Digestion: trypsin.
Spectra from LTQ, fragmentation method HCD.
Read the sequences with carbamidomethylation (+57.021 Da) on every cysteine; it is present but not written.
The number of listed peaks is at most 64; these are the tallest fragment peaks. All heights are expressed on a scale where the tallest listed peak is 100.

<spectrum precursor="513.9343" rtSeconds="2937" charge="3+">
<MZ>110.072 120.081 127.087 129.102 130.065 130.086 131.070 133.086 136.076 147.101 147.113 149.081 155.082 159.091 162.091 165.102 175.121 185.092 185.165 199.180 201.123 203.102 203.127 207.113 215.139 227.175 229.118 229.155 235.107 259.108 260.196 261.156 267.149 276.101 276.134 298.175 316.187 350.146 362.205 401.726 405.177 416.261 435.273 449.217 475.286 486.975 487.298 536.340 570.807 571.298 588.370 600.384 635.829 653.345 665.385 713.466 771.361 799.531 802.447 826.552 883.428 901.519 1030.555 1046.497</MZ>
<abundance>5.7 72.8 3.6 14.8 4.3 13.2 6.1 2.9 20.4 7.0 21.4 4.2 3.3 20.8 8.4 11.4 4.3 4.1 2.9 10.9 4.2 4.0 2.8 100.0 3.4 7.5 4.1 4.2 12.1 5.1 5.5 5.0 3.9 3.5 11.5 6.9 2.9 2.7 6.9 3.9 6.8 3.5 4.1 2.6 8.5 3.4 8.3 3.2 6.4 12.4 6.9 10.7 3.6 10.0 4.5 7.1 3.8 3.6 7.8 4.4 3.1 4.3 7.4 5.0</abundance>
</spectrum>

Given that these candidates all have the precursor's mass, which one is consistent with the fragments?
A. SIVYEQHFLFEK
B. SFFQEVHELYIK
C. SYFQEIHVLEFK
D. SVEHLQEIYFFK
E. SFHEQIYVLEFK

(B)
Ion matches (b and y): 2 for A, 10 for B, 1 for C, 1 for D and 3 for E.

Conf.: 99%
Fragment matches: [(110.072, "immonium H"), (120.081, "immonium F"), (129.102, "y1-H2O"), (130.086, "y1-NH3"), (136.076, "immonium Y"), (147.113, "y1"), (201.123, "internal EV-CO"), (207.113, "a2"), (229.118, "internal EV"), (235.107, "b2"), (260.196, "y2"), (276.134, "internal FQ"), (401.726, "y6 2+"), (405.177, "internal FQE"), (536.340, "y4"), (570.807, "y9-H2O 2+"), (571.298, "y9-NH3 2+"), (653.345, "y10 2+"), (665.385, "y5"), (802.447, "y6"), (901.519, "y7"), (1030.555, "y8")]